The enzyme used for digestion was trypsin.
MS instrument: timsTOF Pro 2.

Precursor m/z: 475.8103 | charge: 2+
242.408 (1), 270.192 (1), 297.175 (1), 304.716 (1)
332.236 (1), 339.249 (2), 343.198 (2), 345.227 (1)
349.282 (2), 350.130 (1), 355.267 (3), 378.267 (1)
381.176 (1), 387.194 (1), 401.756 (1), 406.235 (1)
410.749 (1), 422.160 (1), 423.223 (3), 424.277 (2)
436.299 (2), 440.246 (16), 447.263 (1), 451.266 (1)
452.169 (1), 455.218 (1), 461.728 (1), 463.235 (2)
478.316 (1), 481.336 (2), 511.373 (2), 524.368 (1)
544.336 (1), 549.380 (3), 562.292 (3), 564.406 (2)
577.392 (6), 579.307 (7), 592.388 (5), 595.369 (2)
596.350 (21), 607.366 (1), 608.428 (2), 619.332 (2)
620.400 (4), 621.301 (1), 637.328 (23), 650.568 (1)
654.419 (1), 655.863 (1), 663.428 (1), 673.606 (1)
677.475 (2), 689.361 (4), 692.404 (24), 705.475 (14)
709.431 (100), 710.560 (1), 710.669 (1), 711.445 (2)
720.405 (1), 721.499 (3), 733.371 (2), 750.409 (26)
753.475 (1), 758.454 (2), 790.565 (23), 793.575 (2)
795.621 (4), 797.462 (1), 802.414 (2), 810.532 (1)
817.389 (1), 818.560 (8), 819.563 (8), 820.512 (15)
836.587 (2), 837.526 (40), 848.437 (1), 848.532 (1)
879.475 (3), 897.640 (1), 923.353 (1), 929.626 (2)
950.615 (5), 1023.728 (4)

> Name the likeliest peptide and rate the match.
{"LKLRPPLN": "very strong, 99%"}

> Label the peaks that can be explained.
- y(3), 343.198
- y(4), 440.246
- y(5), 596.350
- y(6), 709.431
- y(7), 837.526
- b(3), 355.267
- b(4), 511.373
- b(5), 608.428
- b(5)^2, 304.716
- b(6), 705.475
- b(7), 818.560
- y(4)-NH3, 423.223
- y(6)-NH3, 692.404
- y(7)-NH3, 820.512
- y(7)-NH3^2, 410.749
- a(7), 790.565
- p, 950.615
- internal-LR, 270.192
- b(7) M+1, 819.563

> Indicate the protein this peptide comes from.
Calcium-activated chloride channel regulator 4 (CLCA4, Q14CN2), residues 689 to 696.